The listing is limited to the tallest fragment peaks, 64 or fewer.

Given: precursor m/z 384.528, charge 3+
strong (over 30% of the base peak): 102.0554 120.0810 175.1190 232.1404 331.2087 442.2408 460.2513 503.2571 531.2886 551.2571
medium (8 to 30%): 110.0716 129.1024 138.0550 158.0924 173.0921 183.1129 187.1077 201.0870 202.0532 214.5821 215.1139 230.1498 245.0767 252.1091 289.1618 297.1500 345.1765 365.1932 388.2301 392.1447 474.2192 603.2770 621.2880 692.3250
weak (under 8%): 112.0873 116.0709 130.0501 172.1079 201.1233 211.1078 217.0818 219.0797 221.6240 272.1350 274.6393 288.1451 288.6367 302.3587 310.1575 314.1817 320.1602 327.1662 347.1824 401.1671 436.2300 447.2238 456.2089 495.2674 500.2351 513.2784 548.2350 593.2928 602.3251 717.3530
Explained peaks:
ion	m/z
y4	460.2513
y3	331.2087
F immonium	120.0810
y2	232.1404
y1	175.1190
y5	531.2886
E immonium	102.0554
y4-H2O	442.2408
y2-NH3	215.1139
int DE	245.0767
b5	621.2880
y1-NH3	158.0924
b4	474.2192
int AE	201.0870
int DEF	392.1447
b2	230.1498
b3 2+	173.0921
b5-H2O	603.2770
b6	692.3250
b3	345.1765
y5-H2O	513.2784
b4-H2O	456.2089
y3-NH3	314.1817
R-NH3 immonium	112.0873
int DE-CO	217.0818
int FAEV	447.2238
y4-H2O 2+	221.6240
b3-H2O	327.1662
a5	593.2928
Proposed sequence: TKDEFAEVGR (confidence 99%)
Modified residues: none
Molecular formula: C49H78N14O18
Cleavages seen: 8 of 9
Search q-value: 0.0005
Residues whose order the peaks leave open: T1-K2

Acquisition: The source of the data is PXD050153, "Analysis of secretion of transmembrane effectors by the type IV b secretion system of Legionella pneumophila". The analysed material came from Legionella pneumophila. Cleaved with trypsin. Precursors were fragmented using HCD; instrument: Q Exactive.